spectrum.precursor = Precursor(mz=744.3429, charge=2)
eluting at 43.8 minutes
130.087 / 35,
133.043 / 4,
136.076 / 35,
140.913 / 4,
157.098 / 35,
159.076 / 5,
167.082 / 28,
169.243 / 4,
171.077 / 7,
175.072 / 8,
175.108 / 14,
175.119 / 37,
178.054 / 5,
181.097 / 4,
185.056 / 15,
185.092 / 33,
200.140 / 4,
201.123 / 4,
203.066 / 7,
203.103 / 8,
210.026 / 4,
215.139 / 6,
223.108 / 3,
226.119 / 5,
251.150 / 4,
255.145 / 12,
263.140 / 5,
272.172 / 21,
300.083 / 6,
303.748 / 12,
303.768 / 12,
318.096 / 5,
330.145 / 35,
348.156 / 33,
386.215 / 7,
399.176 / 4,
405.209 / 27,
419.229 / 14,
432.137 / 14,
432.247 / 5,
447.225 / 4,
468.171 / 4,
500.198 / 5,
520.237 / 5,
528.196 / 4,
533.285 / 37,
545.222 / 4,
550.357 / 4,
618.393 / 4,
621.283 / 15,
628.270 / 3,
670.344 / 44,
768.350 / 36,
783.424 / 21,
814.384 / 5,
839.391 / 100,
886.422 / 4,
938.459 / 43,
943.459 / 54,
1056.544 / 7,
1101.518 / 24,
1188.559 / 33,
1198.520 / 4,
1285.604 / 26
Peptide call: DSDNLC[Carbamidomethyl]LHFNPR
Confidence in the match: 99%
Runners-up: none
Modified residues: carbamidomethylation on C6
Precursor mass error: +6.0 ppm
Explained intensity: 33%
Precursor neutral mass: 1486.671 Da
Order not shown by the fragments: D1-S2
Assigned peaks: 943.459 = y7, 670.344 = y5, 175.119 = y1, 533.285 = y4, 1285.604 = y10, 783.424 = y6, 272.172 = y2, 185.056 = b2-H2O, 432.137 = b4, 255.145 = y2-NH3, 175.072 = a2, 386.215 = y3, 203.066 = b2, 1056.544 = y8, 300.083 = b3-H2O, 318.096 = b3, 528.196 = b5-NH3, 399.176 = int. HFN, 133.043 = C(cam) immonium, 545.222 = b5

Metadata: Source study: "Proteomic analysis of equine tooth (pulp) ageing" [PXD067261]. The specimen is from Equus caballus. Sample conditions: material: dental pulp of cheek tooth; extract: guanidine hydrochloride extract. Peptides were generated by digestion with trypsin. What were the spectra measured on? Q Exactive HF.